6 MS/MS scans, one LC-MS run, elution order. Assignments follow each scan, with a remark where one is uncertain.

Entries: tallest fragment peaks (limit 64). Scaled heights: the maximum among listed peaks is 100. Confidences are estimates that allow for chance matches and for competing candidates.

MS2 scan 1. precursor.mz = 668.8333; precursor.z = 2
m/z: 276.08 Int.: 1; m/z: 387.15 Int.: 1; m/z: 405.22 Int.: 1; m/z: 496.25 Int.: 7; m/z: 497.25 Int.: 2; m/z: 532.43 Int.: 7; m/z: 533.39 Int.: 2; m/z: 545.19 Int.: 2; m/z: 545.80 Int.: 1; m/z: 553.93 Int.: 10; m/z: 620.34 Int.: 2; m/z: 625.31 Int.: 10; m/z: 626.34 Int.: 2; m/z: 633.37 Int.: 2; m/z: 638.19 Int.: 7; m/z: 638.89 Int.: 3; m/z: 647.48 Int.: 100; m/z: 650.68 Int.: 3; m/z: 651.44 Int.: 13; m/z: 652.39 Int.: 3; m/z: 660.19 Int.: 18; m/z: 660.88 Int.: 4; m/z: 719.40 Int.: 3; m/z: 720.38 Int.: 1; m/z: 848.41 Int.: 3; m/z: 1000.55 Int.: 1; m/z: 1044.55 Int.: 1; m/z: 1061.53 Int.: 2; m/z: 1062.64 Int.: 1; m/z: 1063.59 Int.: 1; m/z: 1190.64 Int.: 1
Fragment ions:
| m/z | ion |
|---|---|
| 532.43 | y9++ |
| 719.40 | y6+ |
| 848.41 | y7+ |
| 1061.53 | b9+ |
| 720.38 | y6+ isotope |
| 405.22 | y3+ |
| 1062.64 | b9+ isotope |
Ranking:
- [+43.0058]-TESKESVKEEK	90%
PTMs: carbamylation on the N-terminus | Calculated mass: 1335.6518 Da | Protein: Dihydrolipoyllysine-residue succinyltransferase component of 2-oxoglutarate dehydrogenase complex (odhB, P16263) | Residues: 91-101 | Taxon: Bacillus subtilis | Order taken from the database: T1-E2, S3-K4, S6-K8, E10-K11

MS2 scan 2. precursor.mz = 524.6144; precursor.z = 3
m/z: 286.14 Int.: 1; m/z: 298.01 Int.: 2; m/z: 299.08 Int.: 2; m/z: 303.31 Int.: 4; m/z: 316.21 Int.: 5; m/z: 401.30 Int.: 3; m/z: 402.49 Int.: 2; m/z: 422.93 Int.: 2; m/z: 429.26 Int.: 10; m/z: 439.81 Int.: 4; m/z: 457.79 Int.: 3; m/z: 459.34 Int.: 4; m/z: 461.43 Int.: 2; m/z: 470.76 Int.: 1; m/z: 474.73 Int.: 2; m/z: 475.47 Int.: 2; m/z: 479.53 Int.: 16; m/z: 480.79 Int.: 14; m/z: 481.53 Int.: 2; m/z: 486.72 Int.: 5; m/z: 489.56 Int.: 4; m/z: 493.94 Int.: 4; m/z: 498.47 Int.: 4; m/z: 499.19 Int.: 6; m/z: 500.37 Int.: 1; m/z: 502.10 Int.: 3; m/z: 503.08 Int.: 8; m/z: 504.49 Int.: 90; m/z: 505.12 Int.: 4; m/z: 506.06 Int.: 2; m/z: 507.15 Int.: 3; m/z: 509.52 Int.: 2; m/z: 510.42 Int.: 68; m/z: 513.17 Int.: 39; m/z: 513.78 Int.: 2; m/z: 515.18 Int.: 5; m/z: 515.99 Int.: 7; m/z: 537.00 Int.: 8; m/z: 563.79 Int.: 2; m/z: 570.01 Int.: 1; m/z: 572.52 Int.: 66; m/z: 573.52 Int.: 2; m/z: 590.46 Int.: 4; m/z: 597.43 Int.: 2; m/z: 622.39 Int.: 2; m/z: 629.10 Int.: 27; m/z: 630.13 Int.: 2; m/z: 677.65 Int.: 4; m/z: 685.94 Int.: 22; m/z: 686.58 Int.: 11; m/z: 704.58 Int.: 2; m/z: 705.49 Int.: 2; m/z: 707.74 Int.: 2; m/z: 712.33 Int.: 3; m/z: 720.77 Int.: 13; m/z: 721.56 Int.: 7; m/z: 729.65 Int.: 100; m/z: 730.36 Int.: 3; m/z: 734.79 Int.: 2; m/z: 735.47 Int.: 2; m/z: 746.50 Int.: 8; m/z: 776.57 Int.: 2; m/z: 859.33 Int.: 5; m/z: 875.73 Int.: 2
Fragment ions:
| m/z | ion |
|---|---|
| 729.65 | y12++ |
| 572.52 | y9++ |
| 629.10 | y10++ |
| 685.94 | y11++ |
| 479.53 | y7++ |
| 480.79 | y12-H2O+++ |
| 720.77 | y12-H2O++ or y12-NH3++ |
| 429.26 | b4+ |
| 537.00 | y8++ |
| 316.21 | b3+ |
Ranking:
- [+43.0058]-ASNLADIHYIRQK	80%
- none of these	20%

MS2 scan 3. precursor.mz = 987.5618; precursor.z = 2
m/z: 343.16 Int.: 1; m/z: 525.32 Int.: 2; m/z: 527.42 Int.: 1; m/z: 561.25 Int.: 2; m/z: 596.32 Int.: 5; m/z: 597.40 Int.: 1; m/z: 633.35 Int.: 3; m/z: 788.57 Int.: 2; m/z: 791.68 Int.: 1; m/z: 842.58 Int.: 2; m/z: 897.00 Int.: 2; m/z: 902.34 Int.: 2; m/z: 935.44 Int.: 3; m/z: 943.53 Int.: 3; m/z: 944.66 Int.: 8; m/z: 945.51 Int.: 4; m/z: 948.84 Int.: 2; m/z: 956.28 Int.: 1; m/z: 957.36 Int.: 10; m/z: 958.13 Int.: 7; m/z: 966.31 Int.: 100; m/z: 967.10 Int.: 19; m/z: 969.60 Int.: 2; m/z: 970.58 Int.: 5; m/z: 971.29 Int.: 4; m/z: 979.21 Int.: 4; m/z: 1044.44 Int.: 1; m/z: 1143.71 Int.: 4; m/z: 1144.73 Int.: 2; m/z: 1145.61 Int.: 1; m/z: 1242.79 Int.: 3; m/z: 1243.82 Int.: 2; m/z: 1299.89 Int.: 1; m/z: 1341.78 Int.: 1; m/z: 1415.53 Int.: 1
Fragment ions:
| m/z | ion |
|---|---|
| 1143.71 | b10+ |
| 1242.79 | b11+ |
| 633.35 | b5+ |
| 943.53 | b8+ |
| 1243.82 | b11+ isotope |
| 1144.73 | b10+ isotope |
| 561.25 | y5+ |
Ranking:
- RLYSLPNVTVVK[+43.0058]NAQTK	20%
- RLYSLPNVTVVKNAQTK[+43.0058]	15%
- none of these	65%

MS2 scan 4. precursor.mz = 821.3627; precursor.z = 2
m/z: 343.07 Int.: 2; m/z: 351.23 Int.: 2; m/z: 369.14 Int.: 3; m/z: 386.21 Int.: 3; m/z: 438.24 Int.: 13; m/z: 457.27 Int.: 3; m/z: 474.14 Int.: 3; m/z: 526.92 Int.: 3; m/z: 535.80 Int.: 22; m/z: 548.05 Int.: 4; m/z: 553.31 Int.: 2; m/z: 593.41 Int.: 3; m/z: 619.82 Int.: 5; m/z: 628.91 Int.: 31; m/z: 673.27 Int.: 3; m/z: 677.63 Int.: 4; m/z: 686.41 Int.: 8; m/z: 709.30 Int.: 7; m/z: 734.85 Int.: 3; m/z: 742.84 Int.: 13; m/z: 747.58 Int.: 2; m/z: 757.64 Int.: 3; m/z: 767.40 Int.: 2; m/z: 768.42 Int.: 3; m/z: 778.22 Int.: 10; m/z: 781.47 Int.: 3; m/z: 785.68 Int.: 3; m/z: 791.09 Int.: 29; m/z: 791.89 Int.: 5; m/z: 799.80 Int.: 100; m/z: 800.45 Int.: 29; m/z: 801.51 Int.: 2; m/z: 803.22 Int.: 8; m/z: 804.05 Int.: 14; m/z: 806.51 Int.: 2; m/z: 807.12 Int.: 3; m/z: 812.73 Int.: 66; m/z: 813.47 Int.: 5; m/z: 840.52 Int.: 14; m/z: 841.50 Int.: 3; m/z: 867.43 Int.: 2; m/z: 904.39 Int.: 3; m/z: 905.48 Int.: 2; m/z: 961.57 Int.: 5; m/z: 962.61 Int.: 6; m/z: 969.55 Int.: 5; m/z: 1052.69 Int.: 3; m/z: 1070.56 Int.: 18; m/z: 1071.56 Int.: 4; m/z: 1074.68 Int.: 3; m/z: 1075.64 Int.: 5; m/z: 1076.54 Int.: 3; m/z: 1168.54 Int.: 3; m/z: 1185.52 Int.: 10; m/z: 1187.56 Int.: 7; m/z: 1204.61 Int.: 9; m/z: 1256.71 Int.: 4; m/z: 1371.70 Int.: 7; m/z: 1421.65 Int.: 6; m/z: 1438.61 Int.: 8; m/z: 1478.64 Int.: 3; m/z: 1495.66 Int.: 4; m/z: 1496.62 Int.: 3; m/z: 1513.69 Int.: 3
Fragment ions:
| m/z | ion |
|---|---|
| 812.73 | prec-H2O++ |
| 628.91 | y11++ |
| 535.80 | y9++ |
| 1070.56 | y9+ |
| 840.52 | y7+ |
| 742.84 | y13++ |
| 438.24 | y4+ |
| 1185.52 | y10+ |
| 1204.61 | b10+ |
| 686.41 | y12++ |
| 1438.61 | b12+ |
| 1371.70 | y12+ |
| 709.30 | y6+ |
| 1187.56 | b10-NH3+ |
| 1421.65 | b12-NH3+ |
| 969.55 | y8+ |
| 1256.71 | y11+ |
| 1495.66 | b13+ |
| 673.27 | b6+ |
| 369.14 | b3-NH3+ |
| 841.50 | y7+ isotope |
| 1168.54 | y10-NH3+ |
| 386.21 | b3+ |
| 457.27 | b4+ |
| 1496.62 | b13+ isotope |
| 593.41 | y10++ |
| 1478.64 | b13-NH3+ |
| 553.31 | y5+ |
| 351.23 | y3+ |
Ranking:
- [+43.0058]-NIDADTEMRDSFGK	85%
- none of these	15%
PTMs: carbamylation on the N-terminus | Calculated mass: 1640.7100 Da | Protein: Flotillin-like protein FloA (floA, P54466) | Residues: 306-319 | Taxon: Bacillus subtilis | Order taken from the database: none

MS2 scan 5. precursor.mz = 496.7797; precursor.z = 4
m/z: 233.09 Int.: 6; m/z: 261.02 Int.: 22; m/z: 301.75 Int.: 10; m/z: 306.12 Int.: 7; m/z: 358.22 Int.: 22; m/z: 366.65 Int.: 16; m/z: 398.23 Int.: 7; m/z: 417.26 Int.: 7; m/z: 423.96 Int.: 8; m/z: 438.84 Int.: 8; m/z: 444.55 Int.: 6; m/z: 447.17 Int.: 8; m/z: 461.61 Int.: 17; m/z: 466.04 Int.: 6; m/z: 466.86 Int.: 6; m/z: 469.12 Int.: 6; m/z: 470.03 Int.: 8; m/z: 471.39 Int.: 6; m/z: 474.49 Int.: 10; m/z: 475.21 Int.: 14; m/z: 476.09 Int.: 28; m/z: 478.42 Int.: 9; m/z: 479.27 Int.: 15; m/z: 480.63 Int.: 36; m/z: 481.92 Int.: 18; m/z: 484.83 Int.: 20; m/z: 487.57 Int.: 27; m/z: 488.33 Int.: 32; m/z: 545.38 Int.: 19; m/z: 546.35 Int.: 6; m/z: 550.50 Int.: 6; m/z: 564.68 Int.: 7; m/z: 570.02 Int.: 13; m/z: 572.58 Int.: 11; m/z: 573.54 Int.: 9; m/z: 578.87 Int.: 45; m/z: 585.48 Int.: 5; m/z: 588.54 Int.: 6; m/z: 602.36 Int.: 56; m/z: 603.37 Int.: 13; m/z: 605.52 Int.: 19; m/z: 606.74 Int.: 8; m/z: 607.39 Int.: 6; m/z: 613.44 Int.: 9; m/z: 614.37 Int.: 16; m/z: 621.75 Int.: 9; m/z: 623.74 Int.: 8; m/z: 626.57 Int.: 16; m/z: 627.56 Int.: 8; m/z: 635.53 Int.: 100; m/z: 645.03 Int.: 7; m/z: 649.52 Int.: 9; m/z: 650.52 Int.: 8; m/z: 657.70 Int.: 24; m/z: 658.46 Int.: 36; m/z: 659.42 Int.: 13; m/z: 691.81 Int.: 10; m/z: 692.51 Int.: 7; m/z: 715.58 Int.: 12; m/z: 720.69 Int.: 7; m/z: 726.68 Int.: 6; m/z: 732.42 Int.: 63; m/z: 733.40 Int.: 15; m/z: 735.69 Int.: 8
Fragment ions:
| m/z | ion |
|---|---|
| 635.53 | b12++ |
| 602.36 | y6+ |
| 578.87 | b11++ |
| 488.33 | y4+ |
| 545.38 | y5+ |
| 603.37 | y6+ isotope |
| 715.58 | y7+ |
| 417.26 | y3+ |
| 546.35 | y5+ isotope |
| 469.12 | b5+ |
Ranking:
- AVSNPDRPFTAIIGGAK[+43.0058]VK	85%
- AVSNPDRPFTAIIGGAKVK[+43.0058]	5%
PTMs: carbamylation on K17 | Calculated mass: 1983.0902 Da | Protein: Phosphoglycerate kinase (pgk, P40924) | Residues: 181-199 | Taxon: Bacillus subtilis | Order taken from the database: A1-P5, D6-A11, K17-K19

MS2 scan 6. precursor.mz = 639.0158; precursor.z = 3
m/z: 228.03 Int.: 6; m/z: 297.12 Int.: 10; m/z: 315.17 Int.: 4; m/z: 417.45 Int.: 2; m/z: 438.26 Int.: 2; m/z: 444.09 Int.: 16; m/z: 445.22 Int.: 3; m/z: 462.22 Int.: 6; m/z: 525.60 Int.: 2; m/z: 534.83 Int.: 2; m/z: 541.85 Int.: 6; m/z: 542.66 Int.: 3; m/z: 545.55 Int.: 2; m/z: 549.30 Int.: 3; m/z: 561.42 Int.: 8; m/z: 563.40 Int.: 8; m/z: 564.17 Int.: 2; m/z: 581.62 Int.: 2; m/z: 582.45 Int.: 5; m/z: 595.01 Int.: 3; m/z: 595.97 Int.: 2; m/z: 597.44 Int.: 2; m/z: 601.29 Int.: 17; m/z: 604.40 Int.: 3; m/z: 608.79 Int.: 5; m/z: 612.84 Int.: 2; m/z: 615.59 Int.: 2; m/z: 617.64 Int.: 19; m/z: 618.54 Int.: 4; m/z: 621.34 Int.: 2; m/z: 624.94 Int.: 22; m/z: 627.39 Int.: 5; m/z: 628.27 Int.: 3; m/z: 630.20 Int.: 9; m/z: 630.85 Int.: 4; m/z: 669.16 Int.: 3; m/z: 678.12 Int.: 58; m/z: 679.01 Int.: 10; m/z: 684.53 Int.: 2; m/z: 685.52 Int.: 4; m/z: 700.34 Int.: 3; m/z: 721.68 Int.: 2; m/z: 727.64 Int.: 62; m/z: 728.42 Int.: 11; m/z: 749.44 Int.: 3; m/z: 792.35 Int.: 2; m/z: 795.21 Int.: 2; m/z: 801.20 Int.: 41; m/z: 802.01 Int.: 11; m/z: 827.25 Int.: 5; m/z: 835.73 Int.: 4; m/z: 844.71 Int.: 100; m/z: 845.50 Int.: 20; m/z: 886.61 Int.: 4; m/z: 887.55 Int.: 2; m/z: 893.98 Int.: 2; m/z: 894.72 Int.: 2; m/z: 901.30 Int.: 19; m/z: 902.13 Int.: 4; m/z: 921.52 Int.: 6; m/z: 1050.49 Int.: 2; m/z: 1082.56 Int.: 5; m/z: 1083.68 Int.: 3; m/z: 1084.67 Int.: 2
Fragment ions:
| m/z | ion |
|---|---|
| 844.71 | y15++ |
| 727.64 | y13++ |
| 678.12 | y12++ |
| 801.20 | y14++ |
| 901.30 | y16++ |
| 601.29 | y16+++ or b6-NH3+ |
| 444.09 | b4-H2O+ or y7++ |
| 297.12 | b3-H2O+ |
| 561.42 | b5+ |
| 462.22 | b4+ |
| 228.03 | b2+ |
| 541.85 | y9++ |
| 1082.56 | y9+ |
| 315.17 | b3+ |
| 886.61 | y7+ |
| 700.34 | y5+ |
| 1083.68 | y9+ isotope |
| 887.55 | y7+ isotope |
| 438.26 | y3+ |
Ranking:
- [+43.0058]-AISFVGSKPVGEYVYKK	85%
- none of these	15%
PTMs: carbamylation on the N-terminus | Calculated mass: 1914.0251 Da | Protein: Malonate-semialdehyde dehydrogenase (iolA, P42412) | Residues: 223-239 | Taxon: Bacillus subtilis | Order taken from the database: G6-K8, P9-V10, G11-E12, Y13-V14, Y15-K17

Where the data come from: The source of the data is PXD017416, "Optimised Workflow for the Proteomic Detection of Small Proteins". Sample species: Bacillus subtilis subsp. subtilis str. 168. Sample details: strain: 168 trp+; material: cells; extract: Lys-C digest; method: LTQ Orbitrap Elite, CID. Fragmentation | CID. Expect fragment mass errors of up to 0.5 m/z.